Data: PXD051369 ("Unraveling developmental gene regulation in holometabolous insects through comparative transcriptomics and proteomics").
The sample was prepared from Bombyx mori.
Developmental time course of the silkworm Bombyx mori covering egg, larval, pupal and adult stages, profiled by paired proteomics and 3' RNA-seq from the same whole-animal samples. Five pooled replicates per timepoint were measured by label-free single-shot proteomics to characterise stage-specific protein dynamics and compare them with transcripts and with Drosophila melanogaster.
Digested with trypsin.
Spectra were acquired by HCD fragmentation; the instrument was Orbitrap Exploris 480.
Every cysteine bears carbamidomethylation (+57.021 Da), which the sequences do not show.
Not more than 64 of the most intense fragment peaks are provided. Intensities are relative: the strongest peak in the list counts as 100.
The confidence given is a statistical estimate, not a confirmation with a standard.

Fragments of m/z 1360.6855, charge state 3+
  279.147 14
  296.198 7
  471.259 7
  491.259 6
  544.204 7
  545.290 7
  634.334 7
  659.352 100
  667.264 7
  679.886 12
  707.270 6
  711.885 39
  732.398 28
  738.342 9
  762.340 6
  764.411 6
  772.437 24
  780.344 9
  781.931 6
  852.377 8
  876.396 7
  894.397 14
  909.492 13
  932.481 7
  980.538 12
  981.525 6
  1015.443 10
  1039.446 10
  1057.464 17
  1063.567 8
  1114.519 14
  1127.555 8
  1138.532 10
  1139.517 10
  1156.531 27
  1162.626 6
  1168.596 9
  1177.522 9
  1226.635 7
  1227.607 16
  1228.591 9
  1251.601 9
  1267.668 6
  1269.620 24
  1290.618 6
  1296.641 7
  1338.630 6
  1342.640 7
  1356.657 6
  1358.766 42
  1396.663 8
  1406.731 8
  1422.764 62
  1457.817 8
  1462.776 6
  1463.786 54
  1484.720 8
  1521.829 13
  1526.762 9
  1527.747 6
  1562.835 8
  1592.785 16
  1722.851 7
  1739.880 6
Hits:
* [Acetyl]-HVCNNLNYVISGINVYNQDADIVPVVM[Oxidation]AHLPAGTSAR: 0.75
Neutral mass: 4079.035 Da
Assigned peaks:
- y5, 491.259
- y7, 659.352
- y8, 772.437
- y9, 909.492
- y10, 980.538
- y11, 1127.555
- y12, 1226.635
- y14, 1422.764
- y14++, 711.885
- y15, 1521.829
- y28++, 1462.776
- b2, 279.147
- b5, 667.264
- b6, 780.344
- b7, 894.397
- b8, 1057.464
- b9, 1156.531
- b10, 1269.620
- b11, 1356.657
- b13, 1526.762
- b15, 1739.880
- y11-CH4SO, 1063.567
- y14-CH4SO, 1358.766
- y14-CH4SO++, 679.886
- b6-H2O, 762.340
- b7-H2O, 876.396
- b8-H2O, 1039.446
- b9-H2O, 1138.532
- b9-NH3, 1139.517
- b10-H2O, 1251.601
- b11-H2O, 1338.630
- b12-NH3, 1396.663
- b15-NH3, 1722.851
- int VPV, 296.198